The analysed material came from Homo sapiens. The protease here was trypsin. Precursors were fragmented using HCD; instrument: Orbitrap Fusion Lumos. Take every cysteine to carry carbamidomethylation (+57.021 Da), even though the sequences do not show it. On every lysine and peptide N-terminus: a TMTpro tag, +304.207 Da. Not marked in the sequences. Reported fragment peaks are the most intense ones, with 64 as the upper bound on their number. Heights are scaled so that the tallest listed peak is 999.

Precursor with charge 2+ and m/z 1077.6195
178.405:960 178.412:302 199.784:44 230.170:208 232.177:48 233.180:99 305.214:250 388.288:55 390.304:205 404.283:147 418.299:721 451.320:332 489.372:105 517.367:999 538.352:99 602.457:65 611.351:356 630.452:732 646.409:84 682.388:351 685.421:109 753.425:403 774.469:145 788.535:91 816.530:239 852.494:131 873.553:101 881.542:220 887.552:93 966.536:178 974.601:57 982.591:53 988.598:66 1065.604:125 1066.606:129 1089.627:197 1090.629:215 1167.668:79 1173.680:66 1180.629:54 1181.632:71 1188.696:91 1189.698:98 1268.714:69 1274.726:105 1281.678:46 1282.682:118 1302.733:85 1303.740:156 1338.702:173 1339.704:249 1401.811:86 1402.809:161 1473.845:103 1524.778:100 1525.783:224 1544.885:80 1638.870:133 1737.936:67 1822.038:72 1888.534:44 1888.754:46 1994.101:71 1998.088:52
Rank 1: LVIWGTDVNVAACK, very high
Elemental formula: C85[13C]14H162N20[15N]4O26S
Monoisotopic mass: 2153.2164 Da
Error: +3.7 ppm
Matched intensity: 62%
Backbone bonds with an ion: 13 of 13
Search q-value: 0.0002
Source protein: DNA replication licensing factor MCM4 (MCM4, P33991)
Residues: 150-163
Species: Homo sapiens
Residues whose order the peaks leave open: none
Assigned peaks: y(1) 451.320, y(2) 611.351, y(3) 682.388, y(4) 753.425, y(5) 852.494, y(6) 966.536, y(7) 1065.604, y(8) 1180.629, y(9) 1281.678, y(10) 1338.702, y(11) 1524.778, b(1) 418.299, b(2) 517.367, b(3) 630.452, b(4) 816.530, b(5) 873.553, b(6) 974.601, b(7) 1089.627, b(8) 1188.696, b(9) 1302.733, b(10) 1401.811, a(1) 390.304, a(2) 489.372, a(3) 602.457, a(4) 788.535, tag ion 305.214, y(7) isotope 1066.606, b(7) isotope 1090.629, y(8) isotope 1181.632, b(8) isotope 1189.698, y(10) isotope 1339.704